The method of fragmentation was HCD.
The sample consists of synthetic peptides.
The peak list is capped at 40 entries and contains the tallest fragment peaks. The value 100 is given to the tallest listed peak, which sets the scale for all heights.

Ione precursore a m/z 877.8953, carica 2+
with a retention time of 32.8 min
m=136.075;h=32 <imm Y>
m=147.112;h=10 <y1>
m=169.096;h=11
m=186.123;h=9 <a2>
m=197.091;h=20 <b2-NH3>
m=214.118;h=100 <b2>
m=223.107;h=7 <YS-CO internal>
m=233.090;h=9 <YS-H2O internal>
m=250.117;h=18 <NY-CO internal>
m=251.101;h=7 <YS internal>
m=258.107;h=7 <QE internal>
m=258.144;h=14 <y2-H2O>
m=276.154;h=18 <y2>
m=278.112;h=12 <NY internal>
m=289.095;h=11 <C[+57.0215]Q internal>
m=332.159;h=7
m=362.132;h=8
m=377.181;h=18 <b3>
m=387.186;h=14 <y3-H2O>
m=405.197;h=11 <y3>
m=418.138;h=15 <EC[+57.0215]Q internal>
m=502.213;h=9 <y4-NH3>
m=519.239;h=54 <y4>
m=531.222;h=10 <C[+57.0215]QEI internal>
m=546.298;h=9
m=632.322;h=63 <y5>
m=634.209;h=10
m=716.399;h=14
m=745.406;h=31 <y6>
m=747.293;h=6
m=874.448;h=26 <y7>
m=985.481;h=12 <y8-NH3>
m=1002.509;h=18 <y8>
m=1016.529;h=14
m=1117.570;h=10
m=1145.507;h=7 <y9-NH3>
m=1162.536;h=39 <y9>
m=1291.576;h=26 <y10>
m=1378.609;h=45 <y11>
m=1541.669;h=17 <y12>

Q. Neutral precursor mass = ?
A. The value is 1753.776 Da, the product of (m/z − 1.00728) and 2.

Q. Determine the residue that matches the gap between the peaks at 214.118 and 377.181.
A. They sit 163.063 apart, and that matches tyrosine (Y) (residue mass 163.063).

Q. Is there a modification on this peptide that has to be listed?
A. Yes: carbamidomethylation on C6.

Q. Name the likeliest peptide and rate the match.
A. VNYSEC[+57.0215]QEILNEEK
Assignment confidence: 0.99

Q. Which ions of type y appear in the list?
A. y1, y2, y3, y4, y5, y6, y7, y8, y9, y10, y11 and y12.